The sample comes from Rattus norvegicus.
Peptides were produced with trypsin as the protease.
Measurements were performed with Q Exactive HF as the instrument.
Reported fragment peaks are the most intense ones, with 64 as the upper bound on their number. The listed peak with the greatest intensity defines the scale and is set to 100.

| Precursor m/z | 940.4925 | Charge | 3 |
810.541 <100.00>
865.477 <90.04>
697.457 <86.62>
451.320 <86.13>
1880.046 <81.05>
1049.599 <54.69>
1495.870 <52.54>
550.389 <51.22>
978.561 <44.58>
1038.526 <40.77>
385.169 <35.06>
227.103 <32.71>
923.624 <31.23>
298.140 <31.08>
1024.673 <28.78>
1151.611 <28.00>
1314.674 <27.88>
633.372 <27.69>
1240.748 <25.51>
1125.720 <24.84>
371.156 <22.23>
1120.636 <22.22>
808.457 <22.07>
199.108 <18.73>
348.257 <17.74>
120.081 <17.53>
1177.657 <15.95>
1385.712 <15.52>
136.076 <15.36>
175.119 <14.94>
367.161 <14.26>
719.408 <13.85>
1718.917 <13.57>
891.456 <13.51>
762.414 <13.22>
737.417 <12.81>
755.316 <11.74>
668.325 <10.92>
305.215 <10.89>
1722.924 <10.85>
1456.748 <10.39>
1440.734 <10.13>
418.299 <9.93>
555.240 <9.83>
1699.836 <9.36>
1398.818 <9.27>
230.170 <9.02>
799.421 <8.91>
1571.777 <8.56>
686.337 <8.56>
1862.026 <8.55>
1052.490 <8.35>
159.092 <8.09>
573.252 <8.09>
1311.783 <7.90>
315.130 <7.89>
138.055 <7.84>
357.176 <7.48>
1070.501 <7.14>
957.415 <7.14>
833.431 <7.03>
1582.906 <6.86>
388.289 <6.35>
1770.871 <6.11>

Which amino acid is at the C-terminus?
R = arginine.

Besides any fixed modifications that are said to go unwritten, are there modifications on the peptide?
Yes, it is modified: a TMTpro tag on the N-terminus and oxidation on M4.

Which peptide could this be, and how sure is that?
[+304.2071]-LATM[+15.9949]AGLAAGADAAYIFEEPFTIR [confident]

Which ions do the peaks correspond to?
* 120.081 = immonium F
* 136.076 = immonium Y
* 175.119 = y1+
* 305.215 = whole tag
* 315.130 = internal AGAD
* 418.299 = b1+
* 633.372 = y5+
* 719.408 = b4-H2O+
* 737.417 = b4+
* 762.414 = y6+
* 808.457 = b5+
* 865.477 = b6+
* 891.456 = y7+
* 978.561 = b7+
* 1038.526 = y8+
* 1049.599 = b8+
* 1120.636 = b9+
* 1151.611 = y9+
* 1177.657 = b10+
* 1314.674 = y10+
* 1385.712 = y11+
* 1456.748 = y12+
* 1571.777 = y13+
* 1699.836 = y15+
* 1770.871 = y16+